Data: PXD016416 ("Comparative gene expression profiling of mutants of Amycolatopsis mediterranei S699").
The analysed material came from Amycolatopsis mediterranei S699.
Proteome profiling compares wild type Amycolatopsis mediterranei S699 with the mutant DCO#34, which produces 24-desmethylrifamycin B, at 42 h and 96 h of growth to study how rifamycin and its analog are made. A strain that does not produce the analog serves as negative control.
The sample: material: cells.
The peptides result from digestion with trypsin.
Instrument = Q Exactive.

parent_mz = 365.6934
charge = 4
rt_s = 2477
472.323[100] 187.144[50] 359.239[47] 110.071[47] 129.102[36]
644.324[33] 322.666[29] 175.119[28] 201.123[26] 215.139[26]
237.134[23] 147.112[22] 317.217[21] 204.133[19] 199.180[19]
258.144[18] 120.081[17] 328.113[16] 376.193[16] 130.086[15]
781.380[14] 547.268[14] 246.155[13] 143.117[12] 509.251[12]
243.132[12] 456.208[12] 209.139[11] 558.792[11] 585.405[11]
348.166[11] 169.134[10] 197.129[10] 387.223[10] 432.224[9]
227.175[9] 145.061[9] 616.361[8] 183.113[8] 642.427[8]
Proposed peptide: TLEVHVHPDDLGK, firm
Modified residues: none
Formula: C64H102N18O21
Precursor error: -1.5 ppm
Cleavages seen: 8 of 12
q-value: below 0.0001
Protein: RNA-binding protein KhpA (khpA, A0A9R0NTS9)
Residues: 34-46
Organism: Amycolatopsis mediterranei
Observed mass: 1458.744 Da
Residues the ladder does not order: T1-L2, V4-V6
Labelled peaks: 110.071 H immonium, 129.102 y1-H2O+, 130.086 y1-NH3+, 147.112 y1+, 187.144 a2+, 197.129 b2-H2O+, 204.133 y2+, 209.139 VH-CO internal, 215.139 b2+, 237.134 VH internal, 243.132 LE internal, 317.217 y3+, 322.666 y6++, 328.113 PDD internal, 547.268 y5+, 558.792 y10++, 644.324 y6+, 781.380 y7+
Another precursor seems to contribute: SGILIAR [z=2] - 145.061 b2+, 175.119 y1+, 246.155 y2+, 258.144 b3+, 359.239 y3+, 472.323 y4+, 585.405 y5+, 642.427 y6+